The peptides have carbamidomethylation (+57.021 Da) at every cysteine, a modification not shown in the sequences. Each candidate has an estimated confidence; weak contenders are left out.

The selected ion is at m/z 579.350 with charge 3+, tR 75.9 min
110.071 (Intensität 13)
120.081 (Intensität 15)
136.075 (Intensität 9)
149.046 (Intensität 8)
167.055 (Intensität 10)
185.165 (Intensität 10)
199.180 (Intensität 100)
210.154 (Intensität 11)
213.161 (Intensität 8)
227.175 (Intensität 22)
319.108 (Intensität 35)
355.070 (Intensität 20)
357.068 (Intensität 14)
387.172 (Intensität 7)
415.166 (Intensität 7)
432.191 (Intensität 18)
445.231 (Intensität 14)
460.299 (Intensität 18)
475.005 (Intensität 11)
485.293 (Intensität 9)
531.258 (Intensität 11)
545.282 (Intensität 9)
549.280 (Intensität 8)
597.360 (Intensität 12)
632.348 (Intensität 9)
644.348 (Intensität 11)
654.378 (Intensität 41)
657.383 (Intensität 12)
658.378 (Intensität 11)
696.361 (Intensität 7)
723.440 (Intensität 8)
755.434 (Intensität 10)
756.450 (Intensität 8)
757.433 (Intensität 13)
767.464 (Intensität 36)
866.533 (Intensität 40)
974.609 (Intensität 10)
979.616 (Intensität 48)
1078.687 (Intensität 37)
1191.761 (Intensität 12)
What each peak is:
| m/z | ion |
|---|---|
| 210.154 | y2 |
| 460.299 | y4 |
| 597.360 | y5 |
| 654.378 | y6 |
| 767.464 | y7 |
| 866.533 | y8 |
| 979.616 | y9 |
| 1078.687 | y10 |
| 1191.761 | y11 |
| 755.434 | y14^2 |
| 227.175 | b2 |
| 545.282 | b5 |
| 757.433 | b7 |
| 723.440 | y14-CH4SO^2 |
| 199.180 | a2 |
| 185.165 | int. IV-CO |
| 213.161 | int. IV |
| 319.108 | int. GNM(+15.99) |
| 432.191 | int. LGNM(+15.99) |
| 445.231 | int. LGHH |
| 110.071 | Imm-H |
Peptide: LLGNM(+15.99)IVIVLGHHLGK(+6.02)
Estimated confidence: 0.99
Mods: oxidation on M5 and a heavy SILAC label on K16; Elemental formula: C73[13C]6H136N22O19S; Calculated monoisotopic mass: 1735.0274 Da; Explained intensity: 72%; Backbone bonds with an ion: 10 of 15; Neutral mass: 1735.028 Da; Residues the ladder does not order: G3-M5, H13-L14, G15-K16

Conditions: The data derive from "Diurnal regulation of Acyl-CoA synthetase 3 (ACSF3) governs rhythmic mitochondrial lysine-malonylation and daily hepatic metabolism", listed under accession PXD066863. This one is from Mus musculus. Experimental condition: material: liver; genotype: Acsf3 knockdown (sh-Acsf3); time: 21 hour; extract: anti-malonyl-lysine antibody enrichment; spike-in: heavy SILAC liver reference mix. The digesting enzyme was trypsin. Data were collected with HCD fragmentation on Orbitrap Exploris 480.